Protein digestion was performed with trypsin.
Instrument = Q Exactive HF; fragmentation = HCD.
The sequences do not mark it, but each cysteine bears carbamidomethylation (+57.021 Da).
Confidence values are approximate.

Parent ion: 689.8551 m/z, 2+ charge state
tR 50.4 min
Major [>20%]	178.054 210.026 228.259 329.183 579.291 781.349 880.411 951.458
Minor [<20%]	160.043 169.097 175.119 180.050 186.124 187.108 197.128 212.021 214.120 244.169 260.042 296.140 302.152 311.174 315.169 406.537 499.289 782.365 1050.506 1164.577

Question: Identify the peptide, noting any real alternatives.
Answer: LTNVAVSDSGPYR [almost certain]

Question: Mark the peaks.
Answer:
* 175.119 = y(1)+ +R
* 579.291 = y(5)+
* 781.349 = y(7)+ +SD
* 880.411 = y(8)+ +V
* 951.458 = y(9)+ +A
* 1164.577 = y(11)+ +NV
* 329.183 = b(3)+ +LTN
* 499.289 = b(5)+ +VA
* 197.128 = b(2)-H2O+
* 311.174 = b(3)-H2O+
* 169.097 = VS-H2O internal
* 186.124 = NV-CO internal
* 187.108 = VS internal
* 214.120 = NV internal
* 315.169 = TNV internal

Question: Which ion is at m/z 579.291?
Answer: The m/z 579.291 peak is y(5)+, meaning the last 5 residues (SGPYR), charge 1+.

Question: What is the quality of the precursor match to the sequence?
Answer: We calculate m/z 689.8517, so the error is +4.9 ppm.

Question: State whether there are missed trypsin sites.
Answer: Missed sites: 0.

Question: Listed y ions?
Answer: y1, y5, y7, y8, y9 and y11.